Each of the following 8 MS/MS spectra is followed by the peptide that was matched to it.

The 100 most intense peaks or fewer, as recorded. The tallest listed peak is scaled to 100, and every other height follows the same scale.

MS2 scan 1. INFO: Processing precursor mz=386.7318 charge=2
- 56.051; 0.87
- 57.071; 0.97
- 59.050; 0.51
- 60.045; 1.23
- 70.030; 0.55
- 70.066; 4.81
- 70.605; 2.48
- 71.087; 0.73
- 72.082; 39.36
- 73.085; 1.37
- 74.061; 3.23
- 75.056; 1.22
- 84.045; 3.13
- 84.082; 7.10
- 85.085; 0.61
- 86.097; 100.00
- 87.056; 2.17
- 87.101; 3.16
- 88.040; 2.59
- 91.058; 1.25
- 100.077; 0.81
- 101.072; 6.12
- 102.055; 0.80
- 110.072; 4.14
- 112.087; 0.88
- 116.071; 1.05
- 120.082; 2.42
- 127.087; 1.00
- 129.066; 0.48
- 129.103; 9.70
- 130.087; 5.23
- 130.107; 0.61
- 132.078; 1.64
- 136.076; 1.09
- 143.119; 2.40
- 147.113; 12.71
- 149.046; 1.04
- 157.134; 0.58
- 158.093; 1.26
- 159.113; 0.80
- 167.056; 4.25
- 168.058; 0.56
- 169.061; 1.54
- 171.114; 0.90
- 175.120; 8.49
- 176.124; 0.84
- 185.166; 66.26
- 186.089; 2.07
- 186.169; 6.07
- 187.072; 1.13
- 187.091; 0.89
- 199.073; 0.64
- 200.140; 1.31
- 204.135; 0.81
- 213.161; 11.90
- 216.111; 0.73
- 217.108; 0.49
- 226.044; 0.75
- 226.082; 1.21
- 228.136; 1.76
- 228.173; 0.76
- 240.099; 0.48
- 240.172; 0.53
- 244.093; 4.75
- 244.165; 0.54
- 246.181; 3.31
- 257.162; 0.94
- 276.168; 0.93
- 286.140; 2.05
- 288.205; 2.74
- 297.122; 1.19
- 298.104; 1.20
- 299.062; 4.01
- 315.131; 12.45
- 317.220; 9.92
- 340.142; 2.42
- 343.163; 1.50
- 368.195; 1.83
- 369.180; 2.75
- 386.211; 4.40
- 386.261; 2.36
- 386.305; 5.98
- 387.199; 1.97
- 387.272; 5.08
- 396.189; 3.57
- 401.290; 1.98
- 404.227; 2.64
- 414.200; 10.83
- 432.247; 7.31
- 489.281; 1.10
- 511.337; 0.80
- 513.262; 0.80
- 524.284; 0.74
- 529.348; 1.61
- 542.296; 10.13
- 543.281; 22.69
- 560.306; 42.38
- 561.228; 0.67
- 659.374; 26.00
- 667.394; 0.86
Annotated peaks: y1+ +K at 147.113; y2+ +V at 246.181; y3+ +A at 317.220; y4+ +D at 432.247; y5+ +Q at 560.306; y6+ +V at 659.374; b2+ +LV at 213.161; y1-H2O+ at 129.103; y1-NH3+ at 130.087; y2-H2O+ at 228.173; y5-H2O+ at 542.296; y5-NH3+ at 543.281; a2+ at 185.166; internal AV-CO at 143.119; internal AV at 171.114; internal DA at 187.072; internal VQ-CO at 200.140; internal VQ at 228.136; internal QD at 244.093; internal DAV at 286.140; internal QDA at 315.131; internal VQD at 343.163; internal VQDA at 414.200; imm. V at 72.082; imm. Q-NH3 at 84.045; imm. K-NH3 at 84.082; imm. L/I at 86.097; imm. D at 88.040; imm. Q at 101.072; imm. V M+1 at 73.085; imm. K-NH3 M+1 at 85.085; imm. L/I M+1 at 87.101; y1-H2O+ M+1 at 130.107; a2+ M+1 at 186.169
Candidate: LVQDAVK 99%
Formula: C34H61N9O11
Precursor mass error: -0.0 ppm
Bonds covered: 6 of 6
Residues the ladder does not order: none

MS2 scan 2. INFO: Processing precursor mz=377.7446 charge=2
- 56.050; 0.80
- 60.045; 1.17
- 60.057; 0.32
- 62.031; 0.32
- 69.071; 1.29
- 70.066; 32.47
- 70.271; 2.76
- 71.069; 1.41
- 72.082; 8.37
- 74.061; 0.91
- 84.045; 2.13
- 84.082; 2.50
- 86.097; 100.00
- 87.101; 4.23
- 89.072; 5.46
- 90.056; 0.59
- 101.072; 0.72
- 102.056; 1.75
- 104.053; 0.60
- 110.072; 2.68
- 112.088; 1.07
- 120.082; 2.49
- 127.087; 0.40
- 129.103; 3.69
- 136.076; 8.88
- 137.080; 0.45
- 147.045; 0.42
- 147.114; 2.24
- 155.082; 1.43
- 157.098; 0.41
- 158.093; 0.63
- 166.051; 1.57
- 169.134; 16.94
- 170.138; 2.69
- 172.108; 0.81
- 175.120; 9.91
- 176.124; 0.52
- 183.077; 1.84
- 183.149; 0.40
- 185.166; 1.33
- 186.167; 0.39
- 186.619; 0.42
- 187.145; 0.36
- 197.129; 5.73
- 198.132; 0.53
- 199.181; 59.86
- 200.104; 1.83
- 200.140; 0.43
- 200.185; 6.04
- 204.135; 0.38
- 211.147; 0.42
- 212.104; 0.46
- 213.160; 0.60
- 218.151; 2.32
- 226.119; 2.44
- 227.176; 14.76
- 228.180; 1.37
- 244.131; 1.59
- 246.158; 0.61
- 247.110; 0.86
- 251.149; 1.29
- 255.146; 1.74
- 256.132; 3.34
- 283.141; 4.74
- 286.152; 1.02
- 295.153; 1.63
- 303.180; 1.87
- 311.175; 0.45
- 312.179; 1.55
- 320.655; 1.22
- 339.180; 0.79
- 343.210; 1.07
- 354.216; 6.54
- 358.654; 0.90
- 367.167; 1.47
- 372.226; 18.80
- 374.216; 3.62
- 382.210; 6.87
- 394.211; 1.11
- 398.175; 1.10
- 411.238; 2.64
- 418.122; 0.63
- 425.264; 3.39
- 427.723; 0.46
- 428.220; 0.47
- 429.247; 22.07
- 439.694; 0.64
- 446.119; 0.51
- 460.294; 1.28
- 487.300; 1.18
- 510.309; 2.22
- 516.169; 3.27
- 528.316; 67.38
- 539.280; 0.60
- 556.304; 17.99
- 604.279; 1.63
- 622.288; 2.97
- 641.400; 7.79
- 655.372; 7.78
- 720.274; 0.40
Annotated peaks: y1+ +K at 147.114; y2+ +A at 218.151; y4+ +PG at 372.226; y4++ at 186.619; y5+ +G at 429.247; y6+ +V at 528.316; y7+ +I at 641.400; b2+ +LI at 227.176; y1-H2O+ at 129.103; y2-H2O+ at 200.140; y4-H2O+ at 354.216; a2+ at 199.181; internal GP-CO at 127.087; internal GP at 155.082; internal VG at 157.098; internal IV-CO at 185.166; internal GPG at 212.104; internal IV at 213.160; internal PGA at 226.119; internal GPGA at 283.141; internal VGPG at 311.175; imm. P at 70.066; imm. V at 72.082; imm. K-NH3 at 84.082; imm. L/I at 86.097; imm. P M+1 at 71.069; imm. L/I M+1 at 87.101; internal IV-CO M+1 at 186.167; a2+ M+1 at 200.185; b2+ M+1 at 228.180
Candidate: LIVGPGAK 99%
Formula: C35H63N9O9
Precursor mass error: -0.3 ppm
Bonds covered: 6 of 7
Residues the ladder does not order: P5-G6

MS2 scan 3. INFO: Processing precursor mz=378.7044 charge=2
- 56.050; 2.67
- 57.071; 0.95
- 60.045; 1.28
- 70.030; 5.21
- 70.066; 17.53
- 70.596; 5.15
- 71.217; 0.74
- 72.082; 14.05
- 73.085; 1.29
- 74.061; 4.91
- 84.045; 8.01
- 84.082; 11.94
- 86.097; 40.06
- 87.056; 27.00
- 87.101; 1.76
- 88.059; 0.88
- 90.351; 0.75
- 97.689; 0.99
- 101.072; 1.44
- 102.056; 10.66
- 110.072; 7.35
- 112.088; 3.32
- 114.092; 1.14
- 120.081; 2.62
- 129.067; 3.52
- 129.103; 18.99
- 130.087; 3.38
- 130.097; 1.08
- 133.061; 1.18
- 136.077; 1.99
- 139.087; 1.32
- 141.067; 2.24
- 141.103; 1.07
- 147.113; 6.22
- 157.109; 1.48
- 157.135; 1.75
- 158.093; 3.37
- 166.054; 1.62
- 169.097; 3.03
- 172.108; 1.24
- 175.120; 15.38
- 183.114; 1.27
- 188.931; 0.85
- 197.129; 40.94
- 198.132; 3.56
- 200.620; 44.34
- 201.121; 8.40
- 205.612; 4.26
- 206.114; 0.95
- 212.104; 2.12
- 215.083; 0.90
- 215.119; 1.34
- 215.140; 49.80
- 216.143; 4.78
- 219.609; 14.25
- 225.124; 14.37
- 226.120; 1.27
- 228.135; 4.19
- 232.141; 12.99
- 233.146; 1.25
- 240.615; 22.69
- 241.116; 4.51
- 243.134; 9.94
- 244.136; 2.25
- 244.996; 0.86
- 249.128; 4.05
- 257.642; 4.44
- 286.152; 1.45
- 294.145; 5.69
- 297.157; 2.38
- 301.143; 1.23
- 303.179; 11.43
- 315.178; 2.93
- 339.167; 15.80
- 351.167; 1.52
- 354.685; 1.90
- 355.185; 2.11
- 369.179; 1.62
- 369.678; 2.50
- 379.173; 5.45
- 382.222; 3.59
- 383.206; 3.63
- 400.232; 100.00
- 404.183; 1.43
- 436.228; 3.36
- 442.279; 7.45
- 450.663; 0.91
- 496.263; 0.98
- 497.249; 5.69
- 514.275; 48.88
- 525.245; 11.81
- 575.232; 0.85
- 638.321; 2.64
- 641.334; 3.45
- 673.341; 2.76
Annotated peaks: y1+ +R at 175.120; y2+ +G at 232.141; y3+ +A at 303.179; y4+ +P at 400.232; y4++ at 200.620; y5+ +N at 514.275; y5++ at 257.642; b2+ +EL at 243.134; y1-H2O+ at 157.109; y1-NH3+ at 158.093; y3-NH3+ at 286.152; y4-H2O+ at 382.222; y4-NH3+ at 383.206; y5-NH3+ at 497.249; y5-NH3++ at 249.128; b2-H2O+ at 225.124; b3-H2O+ at 339.167; a1+ at 102.056; a2+ at 215.140; internal AG-CO at 101.072; internal AG at 129.067; internal PA-CO at 141.103; internal PA at 169.097; internal NP at 212.104; internal PAG at 226.120; internal LN at 228.135; imm. P at 70.066; imm. E-H2O at 84.045; imm. L/I at 86.097; imm. N at 87.056; imm. R-NH3 at 112.088; imm. L/I M+1 at 87.101; imm. N M+1 at 88.059; y4++ M+1 at 201.121; a2+ M+1 at 216.143; y2+ M+1 at 233.146; b2+ M+1 at 244.136
Candidate: ELNPAGR 99%
Formula: C31H53N11O11
Precursor mass error: +2.2 ppm
Bonds covered: 5 of 6
Residues the ladder does not order: E1-L2

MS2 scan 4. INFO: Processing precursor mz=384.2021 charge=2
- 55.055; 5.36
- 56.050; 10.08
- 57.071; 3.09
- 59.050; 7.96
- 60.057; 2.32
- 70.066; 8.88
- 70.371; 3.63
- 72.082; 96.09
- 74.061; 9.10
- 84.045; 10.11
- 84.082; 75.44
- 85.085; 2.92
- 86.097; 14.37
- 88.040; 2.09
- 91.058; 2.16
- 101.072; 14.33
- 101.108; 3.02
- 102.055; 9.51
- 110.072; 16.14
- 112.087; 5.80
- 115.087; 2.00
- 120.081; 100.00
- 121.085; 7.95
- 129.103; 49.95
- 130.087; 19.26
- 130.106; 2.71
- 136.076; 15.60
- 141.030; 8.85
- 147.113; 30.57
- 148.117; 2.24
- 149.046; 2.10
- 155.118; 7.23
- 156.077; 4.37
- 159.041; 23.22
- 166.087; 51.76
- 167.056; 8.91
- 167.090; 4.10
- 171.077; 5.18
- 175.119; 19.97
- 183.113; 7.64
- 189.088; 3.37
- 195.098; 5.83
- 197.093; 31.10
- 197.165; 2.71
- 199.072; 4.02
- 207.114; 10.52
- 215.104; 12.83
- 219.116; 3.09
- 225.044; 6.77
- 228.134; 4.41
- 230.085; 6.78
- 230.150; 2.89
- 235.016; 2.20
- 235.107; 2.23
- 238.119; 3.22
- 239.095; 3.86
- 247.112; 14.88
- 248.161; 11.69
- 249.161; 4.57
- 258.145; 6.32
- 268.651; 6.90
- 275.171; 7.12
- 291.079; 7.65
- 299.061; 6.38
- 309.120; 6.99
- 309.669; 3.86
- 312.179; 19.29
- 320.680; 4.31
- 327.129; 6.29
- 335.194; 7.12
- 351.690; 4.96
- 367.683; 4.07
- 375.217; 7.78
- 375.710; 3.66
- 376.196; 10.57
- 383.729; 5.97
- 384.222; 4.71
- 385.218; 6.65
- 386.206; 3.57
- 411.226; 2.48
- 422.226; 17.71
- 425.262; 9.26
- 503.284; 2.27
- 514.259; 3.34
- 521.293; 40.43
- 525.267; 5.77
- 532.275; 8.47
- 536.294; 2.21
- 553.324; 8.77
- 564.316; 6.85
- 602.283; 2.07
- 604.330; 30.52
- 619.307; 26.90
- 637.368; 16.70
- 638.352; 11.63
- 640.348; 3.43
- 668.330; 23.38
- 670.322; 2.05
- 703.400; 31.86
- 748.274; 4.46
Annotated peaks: y1+ +K at 147.113; y2+ +T at 248.161; y3+ +S at 335.194; y4+ +S at 422.226; y5+ +V at 521.293; y6+ +M(+15.99) at 668.330; b2+ +VM(+15.99) at 247.112; y1-H2O+ at 129.103; y1-NH3+ at 130.087; y2-H2O+ at 230.150; y5-H2O+ at 503.284; y6-CH4SO+ at 604.330; b2-CH4SO+ at 183.113; a2+ at 219.116; imm. V at 72.082; imm. T at 74.061; imm. K-NH3 at 84.082; imm. K at 101.108; imm. K-NH3 M+1 at 85.085; y1-H2O+ M+1 at 130.106; y1+ M+1 at 148.117; y2+ M+1 at 249.161
Candidate: VM(+15.99)VSSTK 99%
Formula: C31H58N8O12S
Precursor mass error: +0.2 ppm
Bonds covered: 6 of 6
Residues the ladder does not order: none

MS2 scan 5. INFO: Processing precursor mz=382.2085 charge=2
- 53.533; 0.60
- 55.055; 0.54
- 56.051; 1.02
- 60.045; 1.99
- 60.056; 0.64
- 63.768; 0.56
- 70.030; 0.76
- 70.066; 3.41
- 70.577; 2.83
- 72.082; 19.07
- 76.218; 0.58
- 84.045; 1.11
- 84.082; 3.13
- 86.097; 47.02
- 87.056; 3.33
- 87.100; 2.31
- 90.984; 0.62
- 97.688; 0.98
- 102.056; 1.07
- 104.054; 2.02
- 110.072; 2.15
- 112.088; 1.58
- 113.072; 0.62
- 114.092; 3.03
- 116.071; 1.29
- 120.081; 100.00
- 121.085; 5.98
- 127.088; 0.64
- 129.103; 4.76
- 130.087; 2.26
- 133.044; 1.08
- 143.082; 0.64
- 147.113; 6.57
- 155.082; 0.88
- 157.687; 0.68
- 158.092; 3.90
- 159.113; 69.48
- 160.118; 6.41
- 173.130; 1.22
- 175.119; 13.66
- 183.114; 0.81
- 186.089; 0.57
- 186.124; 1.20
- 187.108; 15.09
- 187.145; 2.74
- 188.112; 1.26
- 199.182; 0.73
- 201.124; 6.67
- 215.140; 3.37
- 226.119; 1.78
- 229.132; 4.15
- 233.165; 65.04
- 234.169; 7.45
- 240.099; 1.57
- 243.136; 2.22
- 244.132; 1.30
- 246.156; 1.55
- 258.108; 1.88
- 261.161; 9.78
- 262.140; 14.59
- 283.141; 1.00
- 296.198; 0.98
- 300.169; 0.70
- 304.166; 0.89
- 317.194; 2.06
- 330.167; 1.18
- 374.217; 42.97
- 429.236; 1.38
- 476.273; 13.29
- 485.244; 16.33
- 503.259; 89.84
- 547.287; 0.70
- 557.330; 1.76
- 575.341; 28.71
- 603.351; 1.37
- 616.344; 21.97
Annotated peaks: y1+ +R at 175.119; y2+ +A at 246.156; y3+ +A at 317.194; y4+ +G at 374.217; y5+ +E at 503.259; y6+ +L at 616.344; b2+ +FL at 261.161; y1-NH3+ at 158.092; y2-NH3+ at 229.132; y3-NH3+ at 300.169; y5-H2O+ at 485.244; a2+ at 233.165; internal AA at 143.082; internal LE-CO at 215.140; internal EGA-H2O at 240.099; internal LE at 243.136; internal EGA at 258.108; imm. E-H2O at 84.045; imm. L/I at 86.097; imm. E at 102.056; imm. R-NH3 at 112.088; imm. F at 120.081; imm. L/I M+1 at 87.100; imm. F M+1 at 121.085; a2+ M+1 at 234.169
Candidate: FLEGAAR 95%
Formula: C34H54N10O10
Precursor mass error: +0.0 ppm
Bonds covered: 6 of 6
Residues the ladder does not order: none

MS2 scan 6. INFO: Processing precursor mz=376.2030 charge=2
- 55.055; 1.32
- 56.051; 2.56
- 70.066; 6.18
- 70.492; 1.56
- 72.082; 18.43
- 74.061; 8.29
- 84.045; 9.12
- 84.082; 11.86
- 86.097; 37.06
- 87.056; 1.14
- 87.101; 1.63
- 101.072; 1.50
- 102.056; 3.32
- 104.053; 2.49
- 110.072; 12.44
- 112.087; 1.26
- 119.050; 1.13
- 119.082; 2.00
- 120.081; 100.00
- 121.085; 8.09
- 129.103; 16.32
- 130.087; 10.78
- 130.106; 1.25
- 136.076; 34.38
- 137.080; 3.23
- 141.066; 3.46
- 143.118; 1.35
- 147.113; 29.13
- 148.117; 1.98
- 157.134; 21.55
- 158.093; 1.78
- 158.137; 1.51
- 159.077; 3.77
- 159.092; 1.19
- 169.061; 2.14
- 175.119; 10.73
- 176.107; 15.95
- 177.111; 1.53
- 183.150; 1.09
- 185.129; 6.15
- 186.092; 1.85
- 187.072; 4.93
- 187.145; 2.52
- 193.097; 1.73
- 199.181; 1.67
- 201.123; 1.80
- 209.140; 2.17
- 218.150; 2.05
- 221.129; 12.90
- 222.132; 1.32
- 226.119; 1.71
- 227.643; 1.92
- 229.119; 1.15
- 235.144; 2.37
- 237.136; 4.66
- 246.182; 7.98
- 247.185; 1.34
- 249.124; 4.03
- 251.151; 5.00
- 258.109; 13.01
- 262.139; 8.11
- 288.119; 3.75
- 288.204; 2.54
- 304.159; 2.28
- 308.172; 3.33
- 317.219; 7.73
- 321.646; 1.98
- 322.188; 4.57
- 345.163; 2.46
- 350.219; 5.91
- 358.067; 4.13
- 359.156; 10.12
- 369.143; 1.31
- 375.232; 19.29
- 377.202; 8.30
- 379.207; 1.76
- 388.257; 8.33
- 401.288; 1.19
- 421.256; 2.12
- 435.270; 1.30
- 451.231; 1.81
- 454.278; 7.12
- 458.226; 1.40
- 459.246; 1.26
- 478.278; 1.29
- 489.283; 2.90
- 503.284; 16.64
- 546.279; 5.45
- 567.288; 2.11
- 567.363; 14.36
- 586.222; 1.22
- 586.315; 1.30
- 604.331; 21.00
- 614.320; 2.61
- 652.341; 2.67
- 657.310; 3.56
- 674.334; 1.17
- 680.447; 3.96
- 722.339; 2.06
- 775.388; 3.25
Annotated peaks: y1+ +K at 147.113; y2+ +V at 246.182; y3+ +A at 317.219; y4+ +A at 388.257; y5+ +D at 503.284; y6+ +T at 604.331; b2+ +FT at 249.124; y1-H2O+ at 129.103; y1-NH3+ at 130.087; y6-H2O+ at 586.315; a2+ at 221.129; internal DAA at 258.109; internal TDA at 288.119; internal TDAA at 359.156; imm. V at 72.082; imm. T at 74.061; imm. K-NH3 at 84.082; imm. F at 120.081; imm. F M+1 at 121.085; y1-H2O+ M+1 at 130.106; y1+ M+1 at 148.117; a2+ M+1 at 222.132; y2+ M+1 at 247.185
Candidate: FTDAAVK 95%
Formula: C34H54N8O11
Precursor mass error: +0.3 ppm
Bonds covered: 6 of 6
Residues the ladder does not order: none

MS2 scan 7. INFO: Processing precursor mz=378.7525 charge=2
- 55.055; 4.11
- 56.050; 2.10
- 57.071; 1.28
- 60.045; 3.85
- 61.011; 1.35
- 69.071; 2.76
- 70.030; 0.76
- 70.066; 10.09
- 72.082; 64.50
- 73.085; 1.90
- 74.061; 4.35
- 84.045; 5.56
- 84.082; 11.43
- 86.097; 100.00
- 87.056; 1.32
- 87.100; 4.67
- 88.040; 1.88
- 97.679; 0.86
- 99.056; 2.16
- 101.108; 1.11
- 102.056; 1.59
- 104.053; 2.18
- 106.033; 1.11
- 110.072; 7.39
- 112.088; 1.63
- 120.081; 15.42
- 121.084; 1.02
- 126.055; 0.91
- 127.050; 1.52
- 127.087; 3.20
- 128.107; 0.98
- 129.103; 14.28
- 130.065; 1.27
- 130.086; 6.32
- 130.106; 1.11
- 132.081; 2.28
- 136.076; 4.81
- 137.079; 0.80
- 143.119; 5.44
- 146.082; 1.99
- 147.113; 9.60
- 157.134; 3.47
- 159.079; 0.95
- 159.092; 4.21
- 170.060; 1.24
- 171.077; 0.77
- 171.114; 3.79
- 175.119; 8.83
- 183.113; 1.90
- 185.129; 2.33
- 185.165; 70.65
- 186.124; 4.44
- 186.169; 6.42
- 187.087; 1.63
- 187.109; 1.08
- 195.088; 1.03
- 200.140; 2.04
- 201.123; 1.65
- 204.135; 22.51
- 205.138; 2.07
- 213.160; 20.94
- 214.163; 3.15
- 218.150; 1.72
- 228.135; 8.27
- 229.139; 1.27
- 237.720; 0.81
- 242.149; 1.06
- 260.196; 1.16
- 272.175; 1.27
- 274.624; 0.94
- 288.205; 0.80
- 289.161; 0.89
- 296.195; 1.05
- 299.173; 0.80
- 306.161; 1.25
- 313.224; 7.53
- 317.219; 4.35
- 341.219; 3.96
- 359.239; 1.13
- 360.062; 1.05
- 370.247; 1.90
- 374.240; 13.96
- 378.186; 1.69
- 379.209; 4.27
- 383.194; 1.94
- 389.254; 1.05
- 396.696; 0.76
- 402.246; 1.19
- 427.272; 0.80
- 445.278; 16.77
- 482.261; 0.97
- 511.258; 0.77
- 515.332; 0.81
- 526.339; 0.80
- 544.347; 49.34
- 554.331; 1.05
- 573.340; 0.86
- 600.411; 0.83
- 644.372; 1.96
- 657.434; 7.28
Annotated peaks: y1+ +K at 147.113; y2+ +G at 204.135; y3+ +I at 317.219; y4+ +G at 374.240; y5+ +A at 445.278; y6+ +V at 544.347; y7+ +I at 657.434; b2+ +VI at 213.160; y1-H2O+ at 129.103; y1-NH3+ at 130.086; y2-H2O+ at 186.124; y2-NH3+ at 187.109; a2+ at 185.165; internal VA-CO at 143.119; internal VA at 171.114; internal VAG at 228.135; internal AGI at 242.149; internal AGIG at 299.173; internal IVAG at 341.219; imm. V at 72.082; imm. K-NH3 at 84.082; imm. L/I at 86.097; imm. K at 101.108; imm. V M+1 at 73.085; imm. L/I M+1 at 87.100; y1-H2O+ M+1 at 130.106; a2+ M+1 at 186.169; y2+ M+1 at 205.138; b2+ M+1 at 214.163; internal VAG M+1 at 229.139
Candidate: VIVAGIGK 98%
Formula: C35H65N9O9
Precursor mass error: -0.1 ppm
Bonds covered: 7 of 7
Residues the ladder does not order: none

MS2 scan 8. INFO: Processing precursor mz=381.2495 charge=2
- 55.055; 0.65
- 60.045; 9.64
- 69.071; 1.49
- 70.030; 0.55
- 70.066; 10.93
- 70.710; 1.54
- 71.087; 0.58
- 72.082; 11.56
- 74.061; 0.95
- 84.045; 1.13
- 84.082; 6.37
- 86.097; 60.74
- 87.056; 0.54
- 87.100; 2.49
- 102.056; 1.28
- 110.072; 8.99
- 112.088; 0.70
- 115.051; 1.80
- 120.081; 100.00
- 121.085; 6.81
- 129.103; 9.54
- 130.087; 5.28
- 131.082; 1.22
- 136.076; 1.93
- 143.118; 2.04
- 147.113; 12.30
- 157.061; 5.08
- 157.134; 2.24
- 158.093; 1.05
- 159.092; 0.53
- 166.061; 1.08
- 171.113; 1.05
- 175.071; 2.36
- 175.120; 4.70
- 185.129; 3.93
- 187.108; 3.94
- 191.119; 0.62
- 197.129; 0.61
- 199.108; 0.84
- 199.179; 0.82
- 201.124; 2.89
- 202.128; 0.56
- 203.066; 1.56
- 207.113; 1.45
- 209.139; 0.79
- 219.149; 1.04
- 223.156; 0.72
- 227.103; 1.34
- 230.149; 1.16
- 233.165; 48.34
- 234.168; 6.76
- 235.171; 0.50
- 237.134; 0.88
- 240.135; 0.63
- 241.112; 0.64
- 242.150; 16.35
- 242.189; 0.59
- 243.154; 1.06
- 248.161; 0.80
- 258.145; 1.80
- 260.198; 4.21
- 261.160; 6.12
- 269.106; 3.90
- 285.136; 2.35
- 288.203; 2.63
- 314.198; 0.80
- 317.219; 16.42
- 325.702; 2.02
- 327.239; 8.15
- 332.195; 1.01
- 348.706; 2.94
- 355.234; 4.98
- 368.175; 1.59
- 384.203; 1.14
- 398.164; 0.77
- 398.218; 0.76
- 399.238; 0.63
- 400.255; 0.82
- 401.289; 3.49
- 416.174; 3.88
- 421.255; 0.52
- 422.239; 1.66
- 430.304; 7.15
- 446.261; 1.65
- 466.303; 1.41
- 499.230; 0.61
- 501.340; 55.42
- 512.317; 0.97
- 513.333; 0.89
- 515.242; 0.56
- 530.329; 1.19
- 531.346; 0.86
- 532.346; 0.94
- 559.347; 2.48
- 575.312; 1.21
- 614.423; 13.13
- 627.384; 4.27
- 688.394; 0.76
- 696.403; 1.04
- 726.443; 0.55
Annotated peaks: y1+ +K at 147.113; y2+ +L at 260.198; y3+ +G at 317.219; y4+ +L at 430.304; y5+ +A at 501.340; y6+ +I at 614.423; b2+ +FI at 261.160; b3+ +A at 332.195; y1-H2O+ at 129.103; y1-NH3+ at 130.087; y2-H2O+ at 242.189; a2+ at 233.165; internal LG-CO at 143.118; internal IA-CO at 157.134; internal LG at 171.113; internal IA at 185.129; internal ALG at 242.150; internal IALG at 355.234; imm. K-NH3 at 84.082; imm. L/I at 86.097; imm. F at 120.081; imm. L/I M+1 at 87.100; imm. F M+1 at 121.085; a2+ M+1 at 234.168; a2+ M+2 at 235.171; internal ALG M+1 at 243.154
Candidate: FIALGLK 95%
Formula: C38H64N8O8
Precursor mass error: -0.3 ppm
Bonds covered: 6 of 6
Residues the ladder does not order: none

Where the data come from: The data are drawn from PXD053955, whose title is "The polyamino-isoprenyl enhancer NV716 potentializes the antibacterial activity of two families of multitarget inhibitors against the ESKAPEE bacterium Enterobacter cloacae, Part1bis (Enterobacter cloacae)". Sample origin: Enterobacter cloacae. Conditions of this sample: strain: ATCC 23355; material: cell lysate; extract: streptavidin enrichment of click-labelled proteins. Peptides were produced with trypsin as the protease. Acquisition was done on Q Exactive Plus. Note that fragments of known charge are reported as if singly charged.